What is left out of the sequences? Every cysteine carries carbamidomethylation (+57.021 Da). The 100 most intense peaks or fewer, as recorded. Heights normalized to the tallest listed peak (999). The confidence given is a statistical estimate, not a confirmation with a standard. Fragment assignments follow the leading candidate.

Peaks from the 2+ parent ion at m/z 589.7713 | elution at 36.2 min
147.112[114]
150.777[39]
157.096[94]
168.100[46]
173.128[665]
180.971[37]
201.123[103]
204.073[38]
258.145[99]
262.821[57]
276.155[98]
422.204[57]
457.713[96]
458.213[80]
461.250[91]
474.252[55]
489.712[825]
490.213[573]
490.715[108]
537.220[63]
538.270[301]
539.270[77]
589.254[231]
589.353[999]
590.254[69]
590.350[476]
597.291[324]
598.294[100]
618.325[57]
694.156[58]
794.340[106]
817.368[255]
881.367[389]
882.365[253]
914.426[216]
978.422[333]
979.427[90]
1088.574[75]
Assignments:
147.112,y1 +K
422.204,y3 +M[Oxidation]Q
794.340,y6 +DQE
881.367,y7 +S
978.422,y8 +P
489.712,y8²⁺
201.123,b2 +SI
258.145,y2-NH3
817.368,y7-CH4SO
457.713,y8-CH4SO²⁺
173.128,a2
458.213,y8-CH4SO²⁺ 13C
490.213,y8²⁺ 13C
490.715,y8²⁺ 13C2
882.365,y7 13C
979.427,y8 13C
Suggested sequence: SIPSDQEM[Oxidation]QK (confidence 99%)
Modified residues: oxidation on M8
Backbone bonds with an ion: 5 of 9
Residues whose order the peaks leave open: S1-I2, D5-E7, M8-Q9

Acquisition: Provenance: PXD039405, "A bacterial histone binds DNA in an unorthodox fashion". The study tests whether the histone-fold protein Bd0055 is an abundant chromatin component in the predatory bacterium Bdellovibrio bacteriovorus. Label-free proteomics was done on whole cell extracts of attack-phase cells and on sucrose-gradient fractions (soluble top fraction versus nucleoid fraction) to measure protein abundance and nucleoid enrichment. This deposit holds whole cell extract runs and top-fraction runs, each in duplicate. Sample details: organism: Bdellovibrio bacteriovorus; material: cells; extract: whole cell extract; method: Q Exactive, HCD, 120 min gradient. The proteins were cleaved with trypsin. Fragmentation: HCD.